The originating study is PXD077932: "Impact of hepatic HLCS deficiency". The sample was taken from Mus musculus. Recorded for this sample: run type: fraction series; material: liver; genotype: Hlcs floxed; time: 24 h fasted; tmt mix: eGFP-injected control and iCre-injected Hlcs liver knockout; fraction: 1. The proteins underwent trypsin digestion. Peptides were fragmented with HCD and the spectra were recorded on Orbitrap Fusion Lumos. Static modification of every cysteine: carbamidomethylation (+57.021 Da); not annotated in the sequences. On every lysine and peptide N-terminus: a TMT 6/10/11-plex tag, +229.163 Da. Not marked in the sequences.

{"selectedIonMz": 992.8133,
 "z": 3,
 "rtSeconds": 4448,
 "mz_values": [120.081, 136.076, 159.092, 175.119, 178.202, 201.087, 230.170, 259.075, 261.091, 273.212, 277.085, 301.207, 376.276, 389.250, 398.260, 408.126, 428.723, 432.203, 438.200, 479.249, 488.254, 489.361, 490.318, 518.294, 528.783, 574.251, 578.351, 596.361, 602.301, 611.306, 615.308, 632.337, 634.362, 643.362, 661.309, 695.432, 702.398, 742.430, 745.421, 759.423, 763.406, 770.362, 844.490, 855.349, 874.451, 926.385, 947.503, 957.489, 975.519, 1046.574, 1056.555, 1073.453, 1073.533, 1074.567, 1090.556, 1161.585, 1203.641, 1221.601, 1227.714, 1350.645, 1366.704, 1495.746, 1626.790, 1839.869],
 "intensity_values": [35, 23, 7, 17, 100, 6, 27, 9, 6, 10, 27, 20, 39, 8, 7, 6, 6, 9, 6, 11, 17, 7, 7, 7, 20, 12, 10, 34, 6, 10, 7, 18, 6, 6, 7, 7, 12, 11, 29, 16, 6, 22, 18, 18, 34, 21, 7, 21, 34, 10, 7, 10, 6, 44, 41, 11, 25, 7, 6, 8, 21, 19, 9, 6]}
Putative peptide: APPTYDTVM[Oxidation]EMEYLDMVLNETLR
Reliability: 99%
Elemental formula: C127[13C]4H207N28[15N]O43S3
Monoisotopic mass: 2975.4169 Da
Precursor error: +0.4 ppm
Intensity explained: 54%
Bonds covered: 18 of 22
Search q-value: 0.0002
Neutral mass: 2975.418 Da
Order not fixed by the main ion series: P3-T4, T7-V8, D15-M16, T21-L22
Fragment ions:
1074.567  b8
1090.556  y9
874.451  b6
596.361  b4
745.421  y6
230.170  whole tag
277.085  M[Oxidation]E internal
1203.641  y10
136.076  immonium Y
957.489  b7-H2O
1366.704  y11
301.207  b1
1495.746  y12
844.490  y7
632.337  y5
175.119  y1
759.423  b5
574.251  PPTYD internal
578.351  b4-H2O
1046.574  a8
273.212  a1
1626.790  y13
259.075  M[Oxidation]E-H2O internal
1350.645  b10
389.250  y3
518.294  y4
1221.601  b9
398.260  b2
1056.555  b8-H2O
615.308  y5-NH3
408.126  M[Oxidation]EM internal
261.091  EM internal
1073.533  y9-NH3